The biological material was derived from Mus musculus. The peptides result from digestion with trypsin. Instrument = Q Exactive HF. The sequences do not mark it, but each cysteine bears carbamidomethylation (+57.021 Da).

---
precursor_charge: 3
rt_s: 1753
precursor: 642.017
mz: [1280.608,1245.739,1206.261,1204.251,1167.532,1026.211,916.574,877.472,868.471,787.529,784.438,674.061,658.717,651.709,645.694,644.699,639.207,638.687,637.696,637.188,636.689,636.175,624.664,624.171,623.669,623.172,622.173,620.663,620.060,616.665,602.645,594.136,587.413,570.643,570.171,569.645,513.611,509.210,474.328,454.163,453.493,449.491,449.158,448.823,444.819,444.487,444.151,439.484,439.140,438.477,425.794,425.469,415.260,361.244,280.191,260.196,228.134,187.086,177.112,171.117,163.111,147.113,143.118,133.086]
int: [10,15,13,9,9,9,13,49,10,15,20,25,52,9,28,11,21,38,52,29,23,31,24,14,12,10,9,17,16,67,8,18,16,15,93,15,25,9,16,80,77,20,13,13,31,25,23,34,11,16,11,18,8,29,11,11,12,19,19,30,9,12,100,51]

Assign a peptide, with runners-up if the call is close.
#1 GLGEAGGHSQ[Deamidated]IESILITIK	highly likely

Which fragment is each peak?
143.12 (a2), 147.11 (y1), 228.13 (b3), 260.20 (y2), 361.24 (y3), 474.33 (y4), 587.41 (y5), 784.44 (y15^2+), 787.53 (y7), 868.47 (y17-H2O^2+), 877.47 (y17^2+), 916.57 (y8), 1245.74 (y11)

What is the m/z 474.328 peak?
That's y4 at m/z 474.328, in other words the last 4 residues (ITIK), charge 1+.

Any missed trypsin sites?
No, none.

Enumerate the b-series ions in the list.
b3.

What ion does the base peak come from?
Peak m/z 143.118 -> a2: the first 2 residues (GL), charge 1+, minus CO.